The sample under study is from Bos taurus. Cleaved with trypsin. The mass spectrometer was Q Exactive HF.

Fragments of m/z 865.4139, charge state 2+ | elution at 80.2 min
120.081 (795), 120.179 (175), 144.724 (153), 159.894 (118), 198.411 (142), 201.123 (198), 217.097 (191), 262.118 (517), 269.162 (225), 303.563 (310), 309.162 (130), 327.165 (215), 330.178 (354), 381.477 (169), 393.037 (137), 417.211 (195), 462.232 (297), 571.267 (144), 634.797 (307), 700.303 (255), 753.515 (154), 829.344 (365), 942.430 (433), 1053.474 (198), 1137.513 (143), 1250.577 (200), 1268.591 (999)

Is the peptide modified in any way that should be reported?
Yes: propionamide on C12.

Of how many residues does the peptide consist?
The peptide is 14 residues long.

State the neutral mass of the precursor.
The neutral mass is 1728.813 Da, from (m/z − 1.00728) × 2.

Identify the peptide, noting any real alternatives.
* LSFNPTQLEEQC[Propionamide]HI [0.99]

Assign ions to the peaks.
269.162	y2+
571.267	y4+
700.303	y5+
829.344	y6+
942.430	y7+
1268.591	y10+
634.797	y10++
201.123	b2+
462.232	b4+
1053.474	y8-NH3+
1250.577	y10-H2O+
330.178	b3-H2O+
262.118	internal FN
327.165	internal PTQ
120.081	imm F

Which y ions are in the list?
y2, y4, y5, y6, y7 and y10.

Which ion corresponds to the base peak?
Assignment for m/z 1268.591: y10+, i.e. the last 10 residues (PTQLEEQCHI), charge 1+.

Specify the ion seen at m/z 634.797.
The m/z 634.797 peak is y10++, meaning the last 10 residues (PTQLEEQCHI), charge 2+.